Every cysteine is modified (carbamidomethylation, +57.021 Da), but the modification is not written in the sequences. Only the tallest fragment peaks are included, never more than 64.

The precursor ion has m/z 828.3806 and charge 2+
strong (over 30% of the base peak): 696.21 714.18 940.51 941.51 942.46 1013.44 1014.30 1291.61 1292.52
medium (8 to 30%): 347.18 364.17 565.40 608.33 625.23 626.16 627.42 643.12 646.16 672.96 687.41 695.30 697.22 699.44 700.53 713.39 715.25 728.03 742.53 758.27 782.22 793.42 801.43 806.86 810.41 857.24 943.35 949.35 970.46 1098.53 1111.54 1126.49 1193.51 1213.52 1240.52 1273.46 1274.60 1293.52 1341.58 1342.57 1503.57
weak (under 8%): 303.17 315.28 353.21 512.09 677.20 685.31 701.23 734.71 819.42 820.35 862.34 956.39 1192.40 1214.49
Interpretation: NSLQDQLDEEMEAK(+6), probability 90%
Chemical formula: C60[13C]6H108N18O29S
Theoretical neutral mass: 1654.7452 Da
Share of listed intensity explained: 16%
Cleavages seen: 8 of 13
From protein: Myosin-11 (Myh11, O08638)
Annotation: y7 = 857.24, y10 = 1213.52, y9 = 1098.53, y8 = 970.46, y11 = 1341.58, y11 M+1 = 1342.57, y12++ = 728.03, b13 = 1503.57, y3 = 353.21, p-NH3++ = 820.35, p-H2O++ = 819.42, y10 M+1 = 1214.49, b3 = 315.28

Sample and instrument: Organism of origin: Mus musculus. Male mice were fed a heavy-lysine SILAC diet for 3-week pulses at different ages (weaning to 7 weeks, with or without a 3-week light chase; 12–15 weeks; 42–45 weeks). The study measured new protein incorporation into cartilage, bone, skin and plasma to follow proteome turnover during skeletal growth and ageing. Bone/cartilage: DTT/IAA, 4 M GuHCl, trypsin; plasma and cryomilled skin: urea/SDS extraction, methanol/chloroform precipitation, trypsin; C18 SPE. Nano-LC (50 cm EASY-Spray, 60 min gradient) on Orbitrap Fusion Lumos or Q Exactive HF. Experimental condition: treatment: pulsed SILAC heavy lysine diet. Digested with trypsin. The technique used to fragment the peptides was CID. The fragment scans are low resolution (about ±0.5 m/z).